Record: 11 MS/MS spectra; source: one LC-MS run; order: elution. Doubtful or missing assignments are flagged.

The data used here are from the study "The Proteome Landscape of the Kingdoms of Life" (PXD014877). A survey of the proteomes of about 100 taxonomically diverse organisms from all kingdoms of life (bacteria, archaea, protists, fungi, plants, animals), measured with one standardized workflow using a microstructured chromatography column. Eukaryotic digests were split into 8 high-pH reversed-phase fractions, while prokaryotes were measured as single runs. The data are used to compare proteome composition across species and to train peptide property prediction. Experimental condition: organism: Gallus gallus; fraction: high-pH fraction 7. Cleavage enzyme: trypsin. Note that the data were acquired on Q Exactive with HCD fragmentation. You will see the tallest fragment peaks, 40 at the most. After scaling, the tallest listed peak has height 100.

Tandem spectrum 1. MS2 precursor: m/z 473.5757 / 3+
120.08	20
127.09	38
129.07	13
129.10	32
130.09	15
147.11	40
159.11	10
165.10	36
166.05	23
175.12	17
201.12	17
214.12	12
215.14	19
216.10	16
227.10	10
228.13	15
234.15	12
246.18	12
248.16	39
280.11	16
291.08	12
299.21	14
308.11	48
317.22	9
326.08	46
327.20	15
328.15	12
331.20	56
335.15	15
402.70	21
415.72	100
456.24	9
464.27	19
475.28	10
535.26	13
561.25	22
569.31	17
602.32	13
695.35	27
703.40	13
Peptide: TNTEEK[+57.0215]NTLPSK - 0.35; alternatively other - 0.65
Ion assignments: 147.11 [y1] | 234.15 [y2] | 331.20 [y3] | 602.32 [y10++] | 216.10 [b2] | 129.10 [y1-H2O] | 130.09 [y1-NH3]

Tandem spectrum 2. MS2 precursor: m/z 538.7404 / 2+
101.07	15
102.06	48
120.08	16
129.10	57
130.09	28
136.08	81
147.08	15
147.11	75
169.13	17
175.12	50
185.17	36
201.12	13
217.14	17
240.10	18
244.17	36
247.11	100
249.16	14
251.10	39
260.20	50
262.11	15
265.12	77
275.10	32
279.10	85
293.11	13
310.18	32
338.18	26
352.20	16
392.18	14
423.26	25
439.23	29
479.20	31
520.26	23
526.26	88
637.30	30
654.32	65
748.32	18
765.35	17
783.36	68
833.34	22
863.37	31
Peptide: EYEQSTYR with an M+1 precursor - 0.99
PTMs: none; Bond coverage: 6 of 7; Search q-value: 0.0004; Source protein: Zona occludens protein 1 (TJP1, A0A8V1A0B4); Organism: Gallus gallus; Residues the ladder does not order: E1-Y2
Ion assignments: 175.12 [y1] | 338.18 [y2] | 439.23 [y3] | 526.26 [y4] | 654.32 [y5] | 783.36 [y6] | 392.18 [y6++] | 293.11 [b2] | 637.30 [y5-NH3] | 765.35 [y6-H2O] | 275.10 [b2-H2O] | 102.06 [a1] | 265.12 [a2] | 101.07 [Q immonium] | 136.08 [Y immonium]

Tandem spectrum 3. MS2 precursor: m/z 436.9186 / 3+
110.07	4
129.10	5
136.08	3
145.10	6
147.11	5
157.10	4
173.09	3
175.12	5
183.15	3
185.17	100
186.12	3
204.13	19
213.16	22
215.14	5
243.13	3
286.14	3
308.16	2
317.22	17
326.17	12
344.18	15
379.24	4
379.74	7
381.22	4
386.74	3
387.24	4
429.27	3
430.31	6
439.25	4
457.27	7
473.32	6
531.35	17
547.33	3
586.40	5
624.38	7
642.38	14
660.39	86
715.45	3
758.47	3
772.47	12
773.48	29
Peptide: TALVYHGPPVVR - 0.60; alternatively other - 0.40
Ion assignments: 175.12 [y1] | 624.38 [y6] | 381.22 [y7++] | 173.09 [b2] | 145.10 [a2] | 110.07 [H immonium] | 136.08 [Y immonium]

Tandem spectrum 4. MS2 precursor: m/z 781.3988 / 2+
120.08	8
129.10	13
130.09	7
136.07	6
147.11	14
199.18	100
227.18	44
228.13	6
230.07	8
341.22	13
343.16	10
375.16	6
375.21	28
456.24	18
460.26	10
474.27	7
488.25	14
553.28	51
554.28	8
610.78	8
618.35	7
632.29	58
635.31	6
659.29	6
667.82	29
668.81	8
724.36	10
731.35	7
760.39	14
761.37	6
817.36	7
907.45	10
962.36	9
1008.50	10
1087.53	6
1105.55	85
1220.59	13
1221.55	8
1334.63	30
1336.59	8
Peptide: LINDPTFKPC[+57.0215]PMK with an M+1 precursor - 0.99
PTMs: carbamidomethylation on C10; Bond coverage: 10 of 12; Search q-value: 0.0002; Source protein: Presequence protease, mitochondrial (PITRM1, A0A8V0XRX1); Organism: Gallus gallus; Residues the ladder does not order: P9-C10, P11-M12
Ion assignments: 147.11 [y1] | 375.21 [y3] | 632.29 [y5] | 760.39 [y6] | 907.45 [y7] | 1008.50 [y8] | 1105.55 [y9] | 553.28 [y9++] | 1220.59 [y10] | 1334.63 [y11] | 667.82 [y11++] | 724.36 [y12++] | 227.18 [b2] | 341.22 [b3] | 456.24 [b4] | 129.10 [y1-H2O] | 130.09 [y1-NH3] | 659.29 [y11-NH3++] | 199.18 [a2] | 343.16 [int IND] | 120.08 [F immonium]

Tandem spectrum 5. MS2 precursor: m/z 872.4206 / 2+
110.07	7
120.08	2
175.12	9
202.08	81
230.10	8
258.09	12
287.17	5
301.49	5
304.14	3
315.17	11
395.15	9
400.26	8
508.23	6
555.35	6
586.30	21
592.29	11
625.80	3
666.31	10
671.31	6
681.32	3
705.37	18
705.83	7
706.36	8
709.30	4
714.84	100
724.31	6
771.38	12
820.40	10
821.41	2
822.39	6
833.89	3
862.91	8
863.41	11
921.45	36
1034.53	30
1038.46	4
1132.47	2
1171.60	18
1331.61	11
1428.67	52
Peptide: SNIPC[+57.0215]HLTDISC[+57.0215]GLR with an M+1 precursor - 0.99
PTMs: carbamidomethylation on C5 and carbamidomethylation on C12; Bond coverage: 10 of 14; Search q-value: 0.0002; Source protein: Transcriptional repressor NF-X1 (NFX1, A0A8V0XXS0); Organism: Gallus gallus; Residues the ladder does not order: S1-N2, S11-L14
Ion assignments: 175.12 [y1] | 592.29 [y5] | 705.37 [y6] | 820.40 [y7] | 921.45 [y8] | 1034.53 [y9] | 1171.60 [y10] | 586.30 [y10++] | 1331.61 [y11] | 666.31 [y11++] | 1428.67 [y12] | 714.84 [y12++] | 771.38 [y13++] | 202.08 [b2] | 315.17 [b3] | 822.39 [b7] | 1038.46 [b9] | 705.83 [y12-H2O++] | 287.17 [a3] | 862.91 [prec-H2O++] | 863.41 [prec-NH3++] | 230.10 [int PC[+57.0215]-CO] | 258.09 [int PC[+57.0215]] | 395.15 [int PC[+57.0215]H] | 508.23 [int IPC[+57.0215]H] | 724.31 [int PC[+57.0215]HLTD] | 110.07 [H immonium]

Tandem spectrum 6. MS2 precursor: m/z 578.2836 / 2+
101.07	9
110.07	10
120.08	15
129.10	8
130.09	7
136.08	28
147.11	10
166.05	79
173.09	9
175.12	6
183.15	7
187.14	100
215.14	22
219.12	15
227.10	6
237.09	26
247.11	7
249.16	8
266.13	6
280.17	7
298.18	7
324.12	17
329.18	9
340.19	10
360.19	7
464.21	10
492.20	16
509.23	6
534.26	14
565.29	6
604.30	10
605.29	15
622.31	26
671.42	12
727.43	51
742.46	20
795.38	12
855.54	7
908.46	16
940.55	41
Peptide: QHGWLPISAM[+15.9949] - 0.99
PTMs: oxidation on M10; Bond coverage: 6 of 9; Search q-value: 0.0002; Residues the ladder does not order: Q1-H2, G3-W4, P6-I7
Ion assignments: 166.05 [y1] | 237.09 [y2] | 324.12 [y3] | 534.26 [y5] | 266.13 [b2] | 509.23 [b4] | 622.31 [b5] | 173.09 [y2-CH4SO] | 492.20 [b4-NH3] | 604.30 [b5-H2O] | 605.29 [b5-NH3] | 101.07 [a1] | 280.17 [int PIS-H2O] | 298.18 [int PIS] | 110.07 [H immonium]

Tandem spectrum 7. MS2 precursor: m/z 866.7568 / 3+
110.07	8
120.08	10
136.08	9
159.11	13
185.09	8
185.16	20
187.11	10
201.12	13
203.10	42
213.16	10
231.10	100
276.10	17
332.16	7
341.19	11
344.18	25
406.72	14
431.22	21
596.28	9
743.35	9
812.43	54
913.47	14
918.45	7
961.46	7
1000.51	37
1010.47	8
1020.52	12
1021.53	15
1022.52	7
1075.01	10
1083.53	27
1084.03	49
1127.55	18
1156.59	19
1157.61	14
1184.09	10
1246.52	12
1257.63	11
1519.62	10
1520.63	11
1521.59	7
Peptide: TELSPFSGFASSQTGVSTPSTSVGHK with an M+2 precursor - 0.85; alternatively other - 0.15
PTMs: none; Bond coverage: 10 of 25; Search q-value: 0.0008; Source protein: Lysine-specific demethylase (KDM3B, A0A8V0YN65); Organism: Gallus gallus; Residues the ladder does not order: T1-E2, P5-F6, S7-Q13, G15-V16, P19-V23, G24-K26
Ion assignments: 341.19 [y3] | 812.43 [y8] | 406.72 [y8++] | 913.47 [y9] | 1000.51 [y10] | 1156.59 [y12] | 1257.63 [y13] | 961.46 [y20++] | 1083.53 [y22++] | 231.10 [b2] | 344.18 [b3] | 431.22 [b4] | 1075.01 [y22-NH3++] | 203.10 [a2] | 159.11 [int VS-CO] | 185.09 [int SP] | 187.11 [int VS] | 201.12 [int LS] | 332.16 [int SPF] | 110.07 [H immonium] | 120.08 [F immonium] | 1084.03 [y22++ 13C]

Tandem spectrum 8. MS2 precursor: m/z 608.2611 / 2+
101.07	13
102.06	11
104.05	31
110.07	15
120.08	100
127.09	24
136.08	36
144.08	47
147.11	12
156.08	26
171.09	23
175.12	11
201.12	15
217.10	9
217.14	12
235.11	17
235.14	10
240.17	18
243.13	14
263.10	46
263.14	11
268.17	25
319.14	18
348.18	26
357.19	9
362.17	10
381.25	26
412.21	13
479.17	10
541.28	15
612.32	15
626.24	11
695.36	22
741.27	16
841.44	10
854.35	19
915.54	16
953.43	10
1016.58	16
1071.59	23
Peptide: FDVLDFC[+57.0215]YH - 0.99
PTMs: carbamidomethylation on C7; Bond coverage: 7 of 8; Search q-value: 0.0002; Source protein: Cytoplasmic FMR1-interacting protein (CYFIP1, E1BW56); Organism: Gallus gallus; Residues the ladder does not order: F1-D2
Ion assignments: 156.08 [y1] | 319.14 [y2] | 479.17 [y3] | 626.24 [y4] | 741.27 [y5] | 854.35 [y6] | 953.43 [y7] | 263.10 [b2] | 362.17 [b3] | 235.11 [a2] | 110.07 [H immonium] | 120.08 [F immonium] | 136.08 [Y immonium]

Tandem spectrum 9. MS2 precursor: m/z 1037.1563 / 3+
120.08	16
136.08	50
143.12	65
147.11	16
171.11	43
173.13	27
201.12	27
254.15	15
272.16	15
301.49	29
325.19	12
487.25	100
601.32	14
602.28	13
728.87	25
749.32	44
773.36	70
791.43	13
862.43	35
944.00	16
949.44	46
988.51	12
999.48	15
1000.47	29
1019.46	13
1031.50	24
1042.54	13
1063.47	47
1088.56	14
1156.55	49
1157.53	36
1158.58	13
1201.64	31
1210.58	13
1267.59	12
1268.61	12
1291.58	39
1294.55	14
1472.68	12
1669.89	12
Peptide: AVTAC[+57.0215]NVFHPLTYEGGVDLNSIM[+15.9949]DPNEK with an M+2 precursor - 0.90
PTMs: carbamidomethylation on C5 and oxidation on M23; Bond coverage: 10 of 27; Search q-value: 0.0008; Source protein: Neutral sphingomyelinase activation associated factor (NSMAF, A0A8V0XC36); Organism: Gallus gallus; Residues the ladder does not order: A1-V2, A4-H9, P10-V17, D18-L19, S21-I22, P25-E27
Ion assignments: 147.11 [y1] | 487.25 [y4] | 602.28 [y5] | 749.32 [y6] | 949.44 [y8] | 1063.47 [y9] | 1291.58 [y11] | 171.11 [b2] | 272.16 [b3] | 1000.47 [b9] | 254.15 [b3-H2O] | 325.19 [b4-H2O] | 143.12 [a2] | 173.13 [int VT-CO] | 201.12 [int VT] | 120.08 [F immonium] | 136.08 [Y immonium]

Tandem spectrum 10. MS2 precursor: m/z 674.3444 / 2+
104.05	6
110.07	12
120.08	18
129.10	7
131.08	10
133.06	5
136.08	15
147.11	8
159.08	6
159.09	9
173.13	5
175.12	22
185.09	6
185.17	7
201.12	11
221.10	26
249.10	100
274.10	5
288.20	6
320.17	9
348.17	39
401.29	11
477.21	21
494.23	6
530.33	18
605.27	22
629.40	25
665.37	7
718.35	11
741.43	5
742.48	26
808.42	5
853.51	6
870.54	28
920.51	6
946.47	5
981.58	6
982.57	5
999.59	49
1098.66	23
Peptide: SPNELVE[+57.0215]DLFK - 0.25; alternatively SPNELVED[+57.0215]LFK - 0.10; alternatively other - 0.65
The fragments leave the site open.
Ion assignments for the first candidate: 147.11 [y1] | 920.51 [y7] | 185.09 [b2] | 129.10 [y1-H2O] | 120.08 [F immonium]

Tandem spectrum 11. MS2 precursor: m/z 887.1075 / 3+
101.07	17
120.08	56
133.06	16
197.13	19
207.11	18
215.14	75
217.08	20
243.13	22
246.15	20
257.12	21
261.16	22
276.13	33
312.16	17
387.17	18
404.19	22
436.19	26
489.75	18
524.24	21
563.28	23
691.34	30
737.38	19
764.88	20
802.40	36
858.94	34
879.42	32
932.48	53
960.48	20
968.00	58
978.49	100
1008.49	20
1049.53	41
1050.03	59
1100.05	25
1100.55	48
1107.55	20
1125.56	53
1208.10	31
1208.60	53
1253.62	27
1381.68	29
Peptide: ELSETYAFLMVDRPQIQSIC[+57.0215]EK with an M+2 precursor - 0.90
PTMs: carbamidomethylation on C20; Bond coverage: 8 of 21; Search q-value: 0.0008; Source protein: Transcription activation suppressor (FAM208A, A0A8V1A626); Organism: Gallus gallus; Residues the ladder does not order: E1-L2, S3-E4, M10-I19, C20-K22
Ion assignments: 436.19 [y3] | 802.40 [y13++] | 858.94 [y14++] | 932.48 [y15++] | 968.00 [y16++] | 1049.53 [y17++] | 1100.05 [y18++] | 1208.10 [y20++] | 243.13 [b2] | 312.16 [b3-H2O] | 215.14 [a2] | 101.07 [Q immonium] | 120.08 [F immonium] | 1050.03 [y17++ 13C] | 1100.55 [y18++ 13C] | 1208.60 [y20++ 13C]